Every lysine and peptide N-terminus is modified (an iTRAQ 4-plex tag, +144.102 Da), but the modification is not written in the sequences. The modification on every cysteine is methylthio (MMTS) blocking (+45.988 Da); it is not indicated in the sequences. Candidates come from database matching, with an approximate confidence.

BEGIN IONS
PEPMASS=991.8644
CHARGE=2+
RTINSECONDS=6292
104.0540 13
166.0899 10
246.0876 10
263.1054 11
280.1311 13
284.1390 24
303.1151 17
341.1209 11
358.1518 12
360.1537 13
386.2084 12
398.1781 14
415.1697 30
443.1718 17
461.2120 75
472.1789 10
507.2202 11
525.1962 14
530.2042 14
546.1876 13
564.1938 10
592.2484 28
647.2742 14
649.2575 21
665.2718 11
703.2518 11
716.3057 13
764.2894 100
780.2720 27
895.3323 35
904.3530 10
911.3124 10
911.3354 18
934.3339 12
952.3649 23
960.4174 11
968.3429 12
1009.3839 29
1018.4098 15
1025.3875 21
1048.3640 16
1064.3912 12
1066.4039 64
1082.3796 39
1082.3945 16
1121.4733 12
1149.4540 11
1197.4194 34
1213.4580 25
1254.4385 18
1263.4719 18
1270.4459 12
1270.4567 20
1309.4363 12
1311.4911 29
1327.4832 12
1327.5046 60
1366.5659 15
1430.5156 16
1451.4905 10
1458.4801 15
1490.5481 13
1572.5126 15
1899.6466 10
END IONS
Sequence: SGGDMGDM[Oxidation]GGGMGGMGGMGGF
Chance of being right: 45%
Other candidates: SGGDMGDMGGGM[Oxidation]GGMGGMGGF, probability 45%
Observed mass: 1981.714 Da
Annotated peaks under the best match:
- Imm-M, 104.0540
- y3, 280.1311
- b4, 461.2120
- b5, 592.2484
- b7, 764.2894
- b9-CH4SO, 904.3530
- b8, 911.3354
- b9, 968.3429
- b10, 1025.3875
- b11-H2O, 1064.3912
- b11, 1082.3945
- b12, 1213.4580
- b13, 1270.4567
- b14, 1327.4832

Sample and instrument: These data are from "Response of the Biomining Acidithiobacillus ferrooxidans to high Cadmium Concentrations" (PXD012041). The origin of the sample is Acidithiobacillus ferrooxidans ATCC 53993. Recorded for this sample: strain: ATCC 53993; material: cells; itraq mix: control (114), adapted to 100 mM CdSO4 (115), 60 min shock in 75 mM CdSO4 (116). Protein digestion was performed with trypsin. Source instrument: TripleTOF 5600.